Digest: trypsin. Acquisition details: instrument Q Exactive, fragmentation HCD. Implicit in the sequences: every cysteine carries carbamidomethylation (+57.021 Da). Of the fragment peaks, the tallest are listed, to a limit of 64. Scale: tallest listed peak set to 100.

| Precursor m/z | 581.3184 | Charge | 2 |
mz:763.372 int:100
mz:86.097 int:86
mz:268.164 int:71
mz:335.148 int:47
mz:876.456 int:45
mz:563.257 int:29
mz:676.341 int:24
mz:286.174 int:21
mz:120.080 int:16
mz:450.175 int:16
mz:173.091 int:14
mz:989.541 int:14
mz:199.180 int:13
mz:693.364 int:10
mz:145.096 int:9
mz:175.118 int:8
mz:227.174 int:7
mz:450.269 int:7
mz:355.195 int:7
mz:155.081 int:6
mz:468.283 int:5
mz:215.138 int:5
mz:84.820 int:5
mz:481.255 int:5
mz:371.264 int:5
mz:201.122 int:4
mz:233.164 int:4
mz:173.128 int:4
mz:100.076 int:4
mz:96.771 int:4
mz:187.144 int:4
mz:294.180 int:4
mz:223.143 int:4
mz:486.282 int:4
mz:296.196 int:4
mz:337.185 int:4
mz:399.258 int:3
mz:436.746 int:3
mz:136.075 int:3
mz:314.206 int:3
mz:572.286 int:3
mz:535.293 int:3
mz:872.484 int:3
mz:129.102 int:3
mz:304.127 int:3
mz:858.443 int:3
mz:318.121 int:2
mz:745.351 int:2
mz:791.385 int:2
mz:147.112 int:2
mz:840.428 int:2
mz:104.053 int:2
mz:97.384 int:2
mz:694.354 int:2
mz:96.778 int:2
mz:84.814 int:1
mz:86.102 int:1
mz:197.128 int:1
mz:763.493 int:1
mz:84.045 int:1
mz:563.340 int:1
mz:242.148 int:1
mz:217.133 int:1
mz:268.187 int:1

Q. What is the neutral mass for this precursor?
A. 1160.622 Da = 2 × (m/z − 1.00728).

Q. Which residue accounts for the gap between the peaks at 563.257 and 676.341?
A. A gap of 113.084 fits leucine or isoleucine (L/I), residue mass 113.084.

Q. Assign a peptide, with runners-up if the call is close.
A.
1. ATLLSLLDCR - 0.99

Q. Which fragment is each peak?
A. 763.37 -> y6; 86.10 -> imm. L/I; 268.16 -> b3-H2O; 335.15 -> y2; 876.46 -> y7; 563.26 -> y4; 676.34 -> y5; 286.17 -> b3; 450.18 -> y3; 173.09 -> b2; 989.54 -> y8; 199.18 -> int LL-CO; 145.10 -> a2; 175.12 -> y1; 227.17 -> int LL; 155.08 -> b2-H2O; 468.28 -> b5-H2O; 215.14 -> int TL; 371.26 -> a4; 201.12 -> int LS; 173.13 -> int LS-CO; 187.14 -> int TL-CO; 296.20 -> int LLS-H2O; 399.26 -> b4; 314.21 -> int LLS; 858.44 -> y7-H2O; 318.12 -> y2-NH3; 197.13 -> int TL-H2O

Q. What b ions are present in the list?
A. b2, b3 and b4.

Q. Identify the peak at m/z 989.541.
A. The peak at m/z 989.541 belongs to y8, i.e. the last 8 residues (LLSLLDCR), charge 1+.

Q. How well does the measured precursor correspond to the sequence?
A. Theoretical m/z = 581.3184, thus error = -0.1 ppm.

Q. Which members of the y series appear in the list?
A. y1, y2, y3, y4, y5, y6, y7 and y8.